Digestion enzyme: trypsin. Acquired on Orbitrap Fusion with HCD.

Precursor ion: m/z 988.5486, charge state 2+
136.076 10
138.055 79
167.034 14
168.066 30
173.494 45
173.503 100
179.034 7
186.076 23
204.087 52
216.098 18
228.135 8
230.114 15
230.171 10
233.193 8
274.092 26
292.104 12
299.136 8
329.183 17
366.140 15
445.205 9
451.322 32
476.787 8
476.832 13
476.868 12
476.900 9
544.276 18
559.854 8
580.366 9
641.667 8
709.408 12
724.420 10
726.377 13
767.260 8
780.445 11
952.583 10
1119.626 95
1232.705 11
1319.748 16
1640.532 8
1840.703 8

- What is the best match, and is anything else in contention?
  SQTQVISIPLEAEEK(tmtpro) (confidence 0.99)

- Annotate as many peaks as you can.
  * 451.322 = y1
* 580.366 = y2
* 709.408 = y3
* 780.445 = y4
* 1119.626 = y7
* 1232.705 = y8
* 1319.748 = y9
* 216.098 = b2
* 445.205 = b4
* 544.276 = b5
* 299.136 = b3-H2O
* 726.377 = b7-H2O
* 329.183 = int(TQV)

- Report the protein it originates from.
  AHNAK nucleoprotein 2 (Ahnak2, A0A7N9VR94), residues 2947 to 2961.

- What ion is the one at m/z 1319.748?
  m/z 1319.748 is y9: the last 9 residues (SIPLEAEEK), charge 1+.